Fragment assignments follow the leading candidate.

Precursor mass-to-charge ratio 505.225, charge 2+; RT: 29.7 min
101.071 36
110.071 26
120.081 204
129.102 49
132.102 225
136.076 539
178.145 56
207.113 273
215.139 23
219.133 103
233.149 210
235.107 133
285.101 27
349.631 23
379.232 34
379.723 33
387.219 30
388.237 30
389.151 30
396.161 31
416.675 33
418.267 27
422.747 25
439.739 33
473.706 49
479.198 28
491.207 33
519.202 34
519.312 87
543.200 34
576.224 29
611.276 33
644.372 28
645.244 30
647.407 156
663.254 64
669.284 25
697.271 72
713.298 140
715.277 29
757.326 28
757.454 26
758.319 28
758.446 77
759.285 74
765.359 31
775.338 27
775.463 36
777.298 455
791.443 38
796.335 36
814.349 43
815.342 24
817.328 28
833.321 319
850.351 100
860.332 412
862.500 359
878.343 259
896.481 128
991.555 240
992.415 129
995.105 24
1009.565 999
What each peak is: 132.102 = y1 +L, 233.149 = y2 +T, 775.338 = y7, 235.107 = b2 +YA, 519.202 = b4 +M[Oxidation]H, 576.224 = b5 +G, 663.254 = b6 +S, 777.298 = b7 +N, 389.151 = b7(2+), 878.343 = b8 +T, 215.139 = y2-H2O, 611.276 = y6-NH3, 757.326 = y7-H2O, 758.319 = y7-NH3, 645.244 = b6-H2O, 713.298 = b7-CH4SO, 759.285 = b7-H2O, 814.349 = b8-CH4SO, 860.332 = b8-H2O, 207.113 = a2, 491.207 = a4, 850.351 = a8, 285.101 = internal M[Oxidation]H, 396.161 = internal HGSN, 110.071 = Imm-H, 136.076 = Imm-Y
Top candidate: YAM[Oxidation]HGSNTL - almost certain, 99%
Molecular formula: C42H64N12O15S; Theoretical neutral mass: 1008.4335 Da; Backbone bonds with an ion: 6 of 8; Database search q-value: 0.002; Protein match: CUB and sushi domain-containing protein 1 (CSMD1, Q96PZ7); Location: 1248-1256; Organism: Homo sapiens; Order not shown by the fragments: Y1-A2, M3-H4

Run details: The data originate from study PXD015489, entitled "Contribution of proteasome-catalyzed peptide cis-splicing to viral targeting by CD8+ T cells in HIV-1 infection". Organism(s): Homo sapiens. Sample details: strain: CD4.221 HLA-C*03:03 transfectant; material: B cell line cells; treatment: HIV-1 NL4-3 infection; extract: HLA class I-bound peptides (W6/32 immunoprecipitation). The experiment did not involve protease digestion of the sample. Note that the instrument was Orbitrap Fusion Lumos.